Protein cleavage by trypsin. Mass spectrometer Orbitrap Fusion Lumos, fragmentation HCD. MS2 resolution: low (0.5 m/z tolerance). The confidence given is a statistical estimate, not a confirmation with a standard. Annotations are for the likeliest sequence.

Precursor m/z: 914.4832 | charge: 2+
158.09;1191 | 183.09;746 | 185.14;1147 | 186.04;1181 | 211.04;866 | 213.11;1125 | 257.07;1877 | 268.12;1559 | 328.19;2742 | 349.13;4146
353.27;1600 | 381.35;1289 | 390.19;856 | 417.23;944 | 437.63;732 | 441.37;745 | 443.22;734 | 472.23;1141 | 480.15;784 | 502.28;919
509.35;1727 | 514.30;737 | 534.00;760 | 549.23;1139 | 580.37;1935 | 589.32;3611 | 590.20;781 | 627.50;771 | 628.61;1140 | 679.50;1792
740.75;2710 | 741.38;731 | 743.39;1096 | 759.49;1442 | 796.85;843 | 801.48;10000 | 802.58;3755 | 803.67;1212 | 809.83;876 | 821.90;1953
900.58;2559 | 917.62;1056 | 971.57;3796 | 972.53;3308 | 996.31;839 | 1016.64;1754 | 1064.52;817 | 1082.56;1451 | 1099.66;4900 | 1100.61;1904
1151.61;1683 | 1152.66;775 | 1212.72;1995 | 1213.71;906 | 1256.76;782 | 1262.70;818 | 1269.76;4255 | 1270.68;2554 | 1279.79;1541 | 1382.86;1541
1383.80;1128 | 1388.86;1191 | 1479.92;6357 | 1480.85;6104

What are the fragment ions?
502.28: y_4
589.32: y_5
801.48: y_7
900.58: y_8
971.57: y_9
1099.66: y_10
1212.72: y_11
1269.76: y_12
1382.86: y_13
1479.92: y_14
740.75: y_14^2
186.04: b_2
349.13: b_3
1082.56: y_10-NH3
158.09: a_2 or y_1-NH3
590.20: y_5 13C
802.58: y_7 13C
1100.61: y_10 13C
1213.71: y_11 13C
1270.68: y_12 13C
1383.80: y_13 13C
1480.85: y_14 13C

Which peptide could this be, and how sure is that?
#1 NAYPLGLQAVPDSEVVR, probability 0.99

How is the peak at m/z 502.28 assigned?
Assignment for m/z 502.28: y_4, i.e. the last 4 residues (EVVR), charge 1+.

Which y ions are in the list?
y4, y5, y7, y8, y9, y10, y11, y12, y13 and y14.

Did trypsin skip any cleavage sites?
No, none.

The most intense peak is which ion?
m/z 801.48, ion y_7, the last 7 residues (PDSEVVR), charge 1+.